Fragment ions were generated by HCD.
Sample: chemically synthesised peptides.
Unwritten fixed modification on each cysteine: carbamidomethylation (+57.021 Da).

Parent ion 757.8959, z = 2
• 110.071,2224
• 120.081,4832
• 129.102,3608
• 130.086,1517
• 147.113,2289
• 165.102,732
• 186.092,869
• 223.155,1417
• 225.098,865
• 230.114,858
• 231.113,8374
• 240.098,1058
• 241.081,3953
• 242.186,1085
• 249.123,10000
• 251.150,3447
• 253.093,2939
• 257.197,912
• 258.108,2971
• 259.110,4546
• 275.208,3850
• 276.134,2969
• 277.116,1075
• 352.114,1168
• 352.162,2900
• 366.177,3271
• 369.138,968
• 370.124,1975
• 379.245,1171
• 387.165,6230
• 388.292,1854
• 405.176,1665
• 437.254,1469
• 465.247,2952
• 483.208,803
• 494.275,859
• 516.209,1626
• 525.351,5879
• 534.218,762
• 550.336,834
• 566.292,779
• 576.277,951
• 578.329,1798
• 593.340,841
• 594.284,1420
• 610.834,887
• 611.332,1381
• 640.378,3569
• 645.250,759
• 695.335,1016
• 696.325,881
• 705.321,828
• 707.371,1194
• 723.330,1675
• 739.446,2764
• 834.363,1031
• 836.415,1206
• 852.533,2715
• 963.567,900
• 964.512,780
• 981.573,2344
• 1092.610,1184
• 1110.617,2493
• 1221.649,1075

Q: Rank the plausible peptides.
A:
* EFQEELVDHLKK [almost certain]

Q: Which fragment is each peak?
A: [(110.071, "H immonium"), (120.081, "F immonium"), (129.102, "y1-H2O"), (130.086, "y1-NH3"), (147.113, "y1"), (223.155, "internal-HL-CO"), (225.098, "internal-DH-CO"), (230.114, "internal-QE-CO"), (240.098, "internal-QE-H2O"), (242.186, "internal-LK"), (249.123, "a2"), (251.150, "internal-HL"), (253.093, "internal-DH"), (257.197, "y2-H2O"), (258.108, "internal-QE"), (259.110, "b2-H2O"), (275.208, "y2"), (276.134, "internal-FQ"), (277.116, "b2"), (352.162, "internal-VDH"), (366.177, "internal-DHL"), (379.245, "internal-HLK"), (387.165, "b3-H2O"), (388.292, "y3"), (405.176, "b3"), (465.247, "internal-LVDH"), (494.275, "internal-DHLK"), (516.209, "b4-H2O"), (525.351, "y4"), (534.218, "b4"), (610.834, "y10-H2O 2+"), (611.332, "y10-NH3 2+"), (640.378, "y5"), (645.250, "b5-H2O"), (739.446, "y6"), (852.533, "y7"), (963.567, "y8-H2O"), (981.573, "y8"), (1092.610, "y9-H2O"), (1110.617, "y9"), (1221.649, "y10-NH3")]

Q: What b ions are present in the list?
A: b2, b3 and b4.

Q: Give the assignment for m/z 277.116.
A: m/z 277.116 is b2: the first 2 residues (EF), charge 1+.

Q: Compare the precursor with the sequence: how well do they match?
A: Error -0.3 ppm vs. calculated m/z 757.8961.

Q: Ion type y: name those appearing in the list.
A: y1, y2, y3, y4, y5, y6, y7, y8 and y9.